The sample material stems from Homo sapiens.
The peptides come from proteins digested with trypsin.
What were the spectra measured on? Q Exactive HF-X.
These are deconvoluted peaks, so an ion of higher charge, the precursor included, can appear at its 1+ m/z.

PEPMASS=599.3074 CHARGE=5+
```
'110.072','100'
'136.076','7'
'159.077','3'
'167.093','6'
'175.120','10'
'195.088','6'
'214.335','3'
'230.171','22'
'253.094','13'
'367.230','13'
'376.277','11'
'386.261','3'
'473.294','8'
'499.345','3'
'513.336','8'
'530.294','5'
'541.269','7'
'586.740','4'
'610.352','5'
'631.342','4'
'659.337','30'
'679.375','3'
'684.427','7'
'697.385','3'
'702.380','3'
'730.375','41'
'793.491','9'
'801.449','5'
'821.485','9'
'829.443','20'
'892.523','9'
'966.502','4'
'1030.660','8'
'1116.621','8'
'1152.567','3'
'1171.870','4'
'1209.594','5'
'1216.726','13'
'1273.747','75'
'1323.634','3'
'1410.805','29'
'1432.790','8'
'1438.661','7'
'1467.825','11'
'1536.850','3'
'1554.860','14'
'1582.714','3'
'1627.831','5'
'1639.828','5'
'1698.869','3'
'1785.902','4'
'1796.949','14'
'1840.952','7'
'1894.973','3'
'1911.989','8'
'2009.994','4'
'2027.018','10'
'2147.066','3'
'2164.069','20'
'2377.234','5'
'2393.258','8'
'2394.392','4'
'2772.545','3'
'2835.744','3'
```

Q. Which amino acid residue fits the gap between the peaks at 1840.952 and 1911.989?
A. A difference of 71.037 is observed; it matches alanine (A), residue mass 71.037.

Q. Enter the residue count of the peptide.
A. It contains 24 residues.

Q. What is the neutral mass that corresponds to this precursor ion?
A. M = (m/z − 1.00728) × 5 = 2991.501 Da.

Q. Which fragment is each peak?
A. Imm-H = 110.072; Imm-Y = 136.076; int(GH-CO) = 167.093; y1 = 175.120; int(GH) = 195.088; cleaved tag = 230.171; int(HD) = 253.094; b1 = 367.230; b2 = 530.294; b7^2+ = 541.269; a3 = 631.342; b3 = 659.337; a4 = 702.380; b4 = 730.375; a5 = 801.449; b5 = 829.443; b6 = 966.502; y7 = 1030.660; b8 = 1152.567; b9 = 1209.594; y9 = 1216.726; y10 = 1273.747; b10 = 1323.634; y11 = 1410.805; b11 = 1438.661; y12 = 1467.825; y13-H2O = 1536.850; y13 = 1554.860; b13 = 1582.714; y16 = 1840.952; y17-NH3 = 1894.973; y17 = 1911.989; y18-NH3 = 2009.994; y18 = 2027.018; y19-NH3 = 2147.066; y19 = 2164.069

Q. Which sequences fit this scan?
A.
1) [TMT6plex]-HYEAVHDAGNDSGHGGESNLALK[TMT6plex]R: 0.99

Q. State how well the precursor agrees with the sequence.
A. Theoretical m/z 599.3063; mass error +1.8 ppm.

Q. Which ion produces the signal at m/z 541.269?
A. Ion b7^2+ is the peak at m/z 541.269: the first 7 residues (HYEAVHD), charge 2+.

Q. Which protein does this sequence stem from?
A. Early endosome antigen 1 (EEA1, Q15075), residues 59 to 82.

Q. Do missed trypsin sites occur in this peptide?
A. 1, on the C-terminal side of K23.